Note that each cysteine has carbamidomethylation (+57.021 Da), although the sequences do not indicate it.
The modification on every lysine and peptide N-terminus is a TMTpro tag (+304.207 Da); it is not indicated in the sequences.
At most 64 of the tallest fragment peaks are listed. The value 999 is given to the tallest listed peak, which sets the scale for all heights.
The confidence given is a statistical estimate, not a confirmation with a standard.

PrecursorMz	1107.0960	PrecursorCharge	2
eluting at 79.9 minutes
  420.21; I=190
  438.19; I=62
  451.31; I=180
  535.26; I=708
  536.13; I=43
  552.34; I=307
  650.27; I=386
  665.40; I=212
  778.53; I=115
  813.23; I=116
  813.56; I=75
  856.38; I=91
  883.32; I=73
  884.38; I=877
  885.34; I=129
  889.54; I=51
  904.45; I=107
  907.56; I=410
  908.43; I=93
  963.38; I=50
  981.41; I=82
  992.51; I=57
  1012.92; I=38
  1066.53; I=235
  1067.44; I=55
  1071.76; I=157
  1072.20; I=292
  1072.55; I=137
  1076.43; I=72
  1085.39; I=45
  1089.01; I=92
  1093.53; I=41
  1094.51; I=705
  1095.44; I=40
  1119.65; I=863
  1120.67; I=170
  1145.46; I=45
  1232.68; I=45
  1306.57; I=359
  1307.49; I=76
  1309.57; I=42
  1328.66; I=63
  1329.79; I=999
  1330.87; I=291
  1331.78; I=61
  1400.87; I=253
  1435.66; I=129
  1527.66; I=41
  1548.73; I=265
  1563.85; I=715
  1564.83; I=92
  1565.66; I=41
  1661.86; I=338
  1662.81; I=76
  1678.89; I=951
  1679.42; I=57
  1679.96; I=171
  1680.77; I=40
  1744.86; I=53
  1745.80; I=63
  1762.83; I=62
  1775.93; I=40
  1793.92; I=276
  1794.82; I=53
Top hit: DN(+0.98)DYAPIPDEIITK
Conf.: very strong, 98%
Formula: C87[13C]14H159N17[15N]4O33
Intensity explained: 86%
Bond coverage: 12 of 13
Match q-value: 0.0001
Marked peaks:
1329.79	y9
1678.89	y12
884.38	b5
1119.65	y7
1563.85	y11
535.26	b2
1094.51	b7
907.56	y5
650.27	b3
1306.57	b9
1661.86	b12
552.34	y2
1330.87	y9+i
1793.92	y13
1548.73	b11
1400.87	y10
1066.53	a7
665.40	y3
420.21	b1
451.31	y1
1120.67	y7+i
885.34	b5+i
1435.66	b10
813.23	b4
778.53	y4
908.43	y5+i
1564.83	y11+i
856.38	a5
981.41	b6
1662.81	b12+i
1307.49	b9+i
1076.43	b7-H2O
1745.80	b13-NH3
1762.83	b13
1794.82	y13+i
1744.86	b13-H2O
889.54	y5-H2O
963.38	b6-H2O
1232.68	y8
536.13	b2+i
1095.44	b7+i
1775.93	y13-H2O

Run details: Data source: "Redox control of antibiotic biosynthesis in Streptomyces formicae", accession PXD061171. The sample originates from Streptomyces formicae. The sample: material: whole-cell biomass; medium: SFM agar; time: 5 days growth. The proteins were cleaved with trypsin. Peptides were fragmented with CID and the spectra were recorded on Orbitrap Eclipse. Low-resolution MS/MS; allow 0.5 m/z on fragment masses.